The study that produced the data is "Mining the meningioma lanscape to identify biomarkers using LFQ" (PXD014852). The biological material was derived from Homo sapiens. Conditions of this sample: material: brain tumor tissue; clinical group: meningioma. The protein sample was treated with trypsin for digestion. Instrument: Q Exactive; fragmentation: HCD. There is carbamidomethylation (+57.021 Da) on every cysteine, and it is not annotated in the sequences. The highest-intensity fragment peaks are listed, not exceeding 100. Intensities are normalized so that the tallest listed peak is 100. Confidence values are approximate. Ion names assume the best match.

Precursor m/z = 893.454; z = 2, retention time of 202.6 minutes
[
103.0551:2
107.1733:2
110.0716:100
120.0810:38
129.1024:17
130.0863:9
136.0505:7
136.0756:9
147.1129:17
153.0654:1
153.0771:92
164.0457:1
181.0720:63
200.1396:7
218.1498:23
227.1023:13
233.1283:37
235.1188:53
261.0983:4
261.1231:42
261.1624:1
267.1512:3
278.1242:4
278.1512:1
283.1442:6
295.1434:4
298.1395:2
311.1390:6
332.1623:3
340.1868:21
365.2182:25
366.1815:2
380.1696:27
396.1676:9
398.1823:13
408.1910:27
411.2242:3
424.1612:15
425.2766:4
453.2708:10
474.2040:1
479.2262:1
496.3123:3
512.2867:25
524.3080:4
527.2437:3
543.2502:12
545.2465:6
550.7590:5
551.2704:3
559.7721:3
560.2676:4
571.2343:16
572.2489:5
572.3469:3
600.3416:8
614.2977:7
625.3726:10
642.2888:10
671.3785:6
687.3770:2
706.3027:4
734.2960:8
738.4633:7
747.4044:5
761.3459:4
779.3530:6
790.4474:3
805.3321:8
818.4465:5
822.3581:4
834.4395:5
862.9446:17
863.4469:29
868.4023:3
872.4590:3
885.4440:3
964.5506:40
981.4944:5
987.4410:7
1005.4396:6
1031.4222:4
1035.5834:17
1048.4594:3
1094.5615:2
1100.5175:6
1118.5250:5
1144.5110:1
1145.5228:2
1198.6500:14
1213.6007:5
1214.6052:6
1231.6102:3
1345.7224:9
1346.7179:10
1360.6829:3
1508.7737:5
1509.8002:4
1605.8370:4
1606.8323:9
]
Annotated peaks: 147.1129 -> y1 | 218.1498 -> y2 | 365.2182 -> y3 | 512.2867 -> y4 | 625.3726 -> y5 | 964.5506 -> y8 | 1035.5834 -> y9 | 1198.6500 -> y10 | 1345.7224 -> y11 | 1508.7737 -> y12 | 1605.8370 -> y13 | 181.0720 -> b1 | 278.1242 -> b2 | 822.3581 -> b6 | 1048.4594 -> b8 | 129.1024 -> y1-H2O | 130.0863 -> y1-NH3 | 200.1396 -> y2-H2O | 153.0771 -> a1 | 227.1023 -> int PE | 233.1283 -> int PY-CO | 261.1231 -> int PY | 267.1512 -> int FF-CO | 283.1442 -> int YF-CO | 295.1434 -> int FF | 298.1395 -> int APE | 311.1390 -> int YF | 332.1623 -> int YAP | 340.1868 -> int PEL | 366.1815 -> int FFA | 408.1910 -> int PYF | 411.2242 -> int APEL | 453.2708 -> int PELL | 474.2040 -> int YFY | 479.2262 -> int FYAP | 600.3416 -> int PELLF | 642.2888 -> int PYFYA | 747.4044 -> int PELLFF | 110.0716 -> imm H | 120.0810 -> imm F | 136.0756 -> imm Y | 1346.7179 -> y11 isotope
Peptide candidates: {"(+43.01)-HPYFYAPELLFFAK": 0.90}
PTMs: carbamylation on the N-terminus | Calculated mass: 1784.8926 Da | Intensity explained: 66% | Cleavages seen: 12 of 13 | Species: Homo sapiens | Measured neutral mass: 1784.893 Da | Residues the ladder does not order: P7-E8